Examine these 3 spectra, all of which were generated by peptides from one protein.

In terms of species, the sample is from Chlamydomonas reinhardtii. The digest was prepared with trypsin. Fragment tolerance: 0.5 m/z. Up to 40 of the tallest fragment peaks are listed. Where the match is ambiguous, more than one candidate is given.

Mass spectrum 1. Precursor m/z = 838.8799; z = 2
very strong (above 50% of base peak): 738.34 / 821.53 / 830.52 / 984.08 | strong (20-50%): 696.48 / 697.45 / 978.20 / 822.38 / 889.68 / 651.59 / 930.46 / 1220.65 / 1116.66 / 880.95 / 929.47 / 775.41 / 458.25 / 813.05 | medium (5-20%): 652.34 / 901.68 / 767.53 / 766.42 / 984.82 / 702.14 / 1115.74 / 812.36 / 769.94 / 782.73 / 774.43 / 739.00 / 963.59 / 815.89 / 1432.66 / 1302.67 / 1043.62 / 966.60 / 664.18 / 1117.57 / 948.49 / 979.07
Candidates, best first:
1) EFVWWYNGHPDAR [near certain, 99%]
Assigned peaks: 458.25 y4+, 652.34 y6+, 766.42 y7+, 929.47 y8+, 651.59 y10++, 774.43 y12++

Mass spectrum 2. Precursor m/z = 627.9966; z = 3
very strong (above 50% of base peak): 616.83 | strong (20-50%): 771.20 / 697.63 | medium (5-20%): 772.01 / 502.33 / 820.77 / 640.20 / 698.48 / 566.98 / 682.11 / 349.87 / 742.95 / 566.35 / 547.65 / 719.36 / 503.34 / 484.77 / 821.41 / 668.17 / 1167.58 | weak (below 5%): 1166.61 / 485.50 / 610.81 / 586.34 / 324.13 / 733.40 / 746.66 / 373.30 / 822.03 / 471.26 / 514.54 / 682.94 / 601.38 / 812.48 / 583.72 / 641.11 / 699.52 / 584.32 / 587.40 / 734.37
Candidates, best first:
1) ELVFDFYRNPVEVVR [near certain, 99%]
Assigned peaks: 373.30 y3+, 502.33 y4+, 601.38 y5+, 349.87 y6++, 812.48 y7+, 484.77 y8++, 566.35 y9++, 640.20 y10++, 697.63 y11++, 771.20 y12++, 820.77 y13++, 324.13 b3-H2O+, 471.26 b4-H2O+, 586.34 b5-H2O+, 733.40 b6-H2O+, 1166.61 b9-H2O+, 1167.58 b9-NH3+, 682.11 b11-H2O++, 503.34 y4+ 13C, 587.40 b5-H2O+ 13C, 734.37 b6-H2O+ 13C

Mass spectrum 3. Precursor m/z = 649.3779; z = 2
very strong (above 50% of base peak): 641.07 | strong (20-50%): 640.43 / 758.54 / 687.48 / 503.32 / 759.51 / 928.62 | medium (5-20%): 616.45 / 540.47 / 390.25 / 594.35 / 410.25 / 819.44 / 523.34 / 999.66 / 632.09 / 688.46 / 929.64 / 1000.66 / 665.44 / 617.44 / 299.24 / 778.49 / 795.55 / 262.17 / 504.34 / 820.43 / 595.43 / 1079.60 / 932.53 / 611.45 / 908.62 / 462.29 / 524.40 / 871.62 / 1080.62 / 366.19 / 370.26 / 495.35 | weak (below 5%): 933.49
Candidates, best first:
1) QGLAGLAALLQSR [near certain, 99%]
Assigned peaks: 262.17 y2+, 390.25 y3+, 503.32 y4+, 616.45 y5+, 687.48 y6+, 758.54 y7+, 871.62 y8+, 928.62 y9+, 999.66 y10+, 299.24 b3+, 370.26 b4+, 540.47 b6+, 611.45 b7+, 795.55 b9+, 908.62 b10+, 410.25 b5-NH3+, 523.34 b6-NH3+, 594.35 b7-NH3+, 665.44 b8-NH3+, 778.49 b9-NH3+, 640.43 precursor-H2O++, 504.34 y4+ 13C, 524.40 b6-NH3+ 13C, 595.43 b7-NH3+ 13C, 617.44 y5+ 13C, 688.46 y6+ 13C, 759.51 y7+ 13C, 929.64 y9+ 13C, 1000.66 y10+ 13C

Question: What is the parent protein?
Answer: NADPH:adrenodoxin oxidoreductase, mitochondrial (CHLRE_13g562550v5, A0A2K3CZ17).

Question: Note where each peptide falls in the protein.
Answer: EFVWWYNGHPDAR (168-180), ELVFDFYRNPVEVVR (324-338), QGLAGLAALLQSR (482-494).

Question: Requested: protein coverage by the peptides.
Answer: Covered residues: 41/537 (8%).